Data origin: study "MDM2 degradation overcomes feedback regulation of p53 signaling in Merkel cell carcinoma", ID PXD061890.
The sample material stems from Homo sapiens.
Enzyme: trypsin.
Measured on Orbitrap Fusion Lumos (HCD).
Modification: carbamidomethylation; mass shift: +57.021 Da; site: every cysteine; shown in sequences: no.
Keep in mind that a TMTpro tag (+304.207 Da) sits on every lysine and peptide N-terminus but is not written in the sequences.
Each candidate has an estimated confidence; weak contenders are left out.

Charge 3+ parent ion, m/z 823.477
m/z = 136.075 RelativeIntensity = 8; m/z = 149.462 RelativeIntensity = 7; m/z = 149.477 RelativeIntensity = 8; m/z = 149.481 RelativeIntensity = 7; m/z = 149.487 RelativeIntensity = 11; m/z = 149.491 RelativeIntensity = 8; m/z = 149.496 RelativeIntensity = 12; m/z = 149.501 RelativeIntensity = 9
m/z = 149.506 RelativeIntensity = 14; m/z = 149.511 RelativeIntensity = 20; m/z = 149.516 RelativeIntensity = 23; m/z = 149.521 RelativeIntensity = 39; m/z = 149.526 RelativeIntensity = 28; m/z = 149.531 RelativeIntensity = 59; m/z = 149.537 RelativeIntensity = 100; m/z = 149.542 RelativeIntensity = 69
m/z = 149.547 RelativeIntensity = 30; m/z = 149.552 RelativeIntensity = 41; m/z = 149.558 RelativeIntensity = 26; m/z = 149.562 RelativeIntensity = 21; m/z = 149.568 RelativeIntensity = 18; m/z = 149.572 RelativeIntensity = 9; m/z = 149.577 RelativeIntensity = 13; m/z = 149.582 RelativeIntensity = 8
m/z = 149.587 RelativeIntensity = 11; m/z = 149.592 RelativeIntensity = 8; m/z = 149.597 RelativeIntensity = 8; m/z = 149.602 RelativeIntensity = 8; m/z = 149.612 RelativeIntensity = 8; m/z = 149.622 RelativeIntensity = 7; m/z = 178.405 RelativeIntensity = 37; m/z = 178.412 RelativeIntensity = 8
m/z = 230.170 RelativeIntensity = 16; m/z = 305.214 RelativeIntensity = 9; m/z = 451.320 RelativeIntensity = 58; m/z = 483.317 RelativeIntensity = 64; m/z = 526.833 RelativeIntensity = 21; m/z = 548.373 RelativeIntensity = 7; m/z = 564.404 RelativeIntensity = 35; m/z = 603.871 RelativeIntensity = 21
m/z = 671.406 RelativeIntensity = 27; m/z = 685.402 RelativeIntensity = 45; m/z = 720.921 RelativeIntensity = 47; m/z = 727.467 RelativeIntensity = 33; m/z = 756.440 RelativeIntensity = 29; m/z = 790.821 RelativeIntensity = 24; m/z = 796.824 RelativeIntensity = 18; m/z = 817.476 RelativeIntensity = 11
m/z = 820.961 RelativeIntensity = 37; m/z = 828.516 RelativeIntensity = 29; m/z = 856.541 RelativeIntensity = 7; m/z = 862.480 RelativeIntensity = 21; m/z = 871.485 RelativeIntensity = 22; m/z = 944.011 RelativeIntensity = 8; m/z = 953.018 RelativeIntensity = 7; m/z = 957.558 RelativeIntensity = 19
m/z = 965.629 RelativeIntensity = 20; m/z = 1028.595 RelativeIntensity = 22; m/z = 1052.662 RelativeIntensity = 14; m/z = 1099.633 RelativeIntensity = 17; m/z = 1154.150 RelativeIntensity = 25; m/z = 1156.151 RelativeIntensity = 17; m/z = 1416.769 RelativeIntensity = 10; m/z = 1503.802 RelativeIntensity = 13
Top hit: KLDSPGYAAETYLK
Confidence in the match: 0.99
Theoretical neutral mass: 2467.4144 Da; Explained intensity: 43%; Bonds covered: 10 of 13; Protein's organism: Homo sapiens; Neutral mass: 2467.409 Da; Residues whose order the peaks leave open: K1-D3, P5-G6
Labelled peaks: 136.075 is Imm-Y; 305.214 is tag ion; 451.320 is y1; 483.317 is b3^2+; 526.833 is b4^2+; 564.404 is y2; 603.871 is b6^2+; 685.402 is b7^2+; 720.921 is b8^2+; 727.467 is y3; 756.440 is b9^2+; 817.476 is parent-18^3+; 820.961 is b10^2+; 828.516 is y4; 862.480 is b11-18^2+; 871.485 is b11^2+; 944.011 is b12-18^2+; 953.018 is b12^2+; 957.558 is y5; 965.629 is b3; 1028.595 is y6; 1052.662 is b4; 1099.633 is y7; 1416.769 is y10; 1503.802 is y11